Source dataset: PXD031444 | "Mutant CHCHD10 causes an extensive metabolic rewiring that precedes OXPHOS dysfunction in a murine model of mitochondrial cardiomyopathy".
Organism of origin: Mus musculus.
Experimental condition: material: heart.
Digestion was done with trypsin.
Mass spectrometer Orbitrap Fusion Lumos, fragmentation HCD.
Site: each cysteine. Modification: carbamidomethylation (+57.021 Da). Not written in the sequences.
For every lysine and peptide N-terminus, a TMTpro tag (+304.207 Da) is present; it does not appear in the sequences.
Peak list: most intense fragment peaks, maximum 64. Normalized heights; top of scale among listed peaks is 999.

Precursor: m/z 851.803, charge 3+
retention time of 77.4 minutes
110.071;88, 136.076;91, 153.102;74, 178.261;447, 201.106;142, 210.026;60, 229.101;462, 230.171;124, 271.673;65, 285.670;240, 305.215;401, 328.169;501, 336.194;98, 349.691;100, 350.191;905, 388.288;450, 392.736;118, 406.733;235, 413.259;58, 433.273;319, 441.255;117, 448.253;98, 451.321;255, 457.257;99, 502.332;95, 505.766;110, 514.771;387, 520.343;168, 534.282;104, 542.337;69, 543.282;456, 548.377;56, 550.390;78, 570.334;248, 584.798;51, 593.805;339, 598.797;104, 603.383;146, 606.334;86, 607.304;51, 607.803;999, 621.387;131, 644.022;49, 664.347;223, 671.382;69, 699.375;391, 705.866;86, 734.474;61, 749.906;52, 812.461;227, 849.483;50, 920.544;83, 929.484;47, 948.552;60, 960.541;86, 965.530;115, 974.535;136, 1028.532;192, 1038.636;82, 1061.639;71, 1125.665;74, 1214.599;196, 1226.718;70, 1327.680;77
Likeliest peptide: QHEITDGEITSKPMVLF
Match confidence: firm
Runners-up: none close
Modified residues: only the fixed ones
Chemical formula: C102[13C]14H187N23[15N]4O34S
Calculated monoisotopic mass: 2552.3806 Da
Intensity explained: 74%
Cleavages seen: 12 of 16
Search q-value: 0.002
From protein: Sarcalumenin (Srl, Q7TQ48)
Observed mass: 2552.387 Da
Specificity: one end was not made by the enzyme
Order taken from the database: P13-F17
Peak labels:
b8++ 607.803
b3++ 350.191
int PMV 328.169
int PM 229.101
b7++ 543.282
intact tag 305.215
b3 699.375
b6++ 514.771
b1 433.273
b2 570.334
b2++ 285.670
b4++ 406.733
b4 812.461
b9++ 664.347
b8 1214.599
b6 1028.532
int SK 520.343
int TSK-H2O 603.383
int PM-CO 201.106
b12++ 974.535
int TSK 621.387
int PMVL 441.255
b12-H2O++ 965.530
b6-H2O++ 505.766
b8-H2O++ 598.797
b7-H2O++ 534.282
b5++ 457.257
b5-H2O++ 448.253
int SK-H2O 502.332
Imm-H 110.071
y5 606.334
b10-H2O++ 705.866
y6 1038.636
b9 1327.680
y7 1125.665
y8 1226.718
a2 542.337
a3 671.382
int ITSK 734.474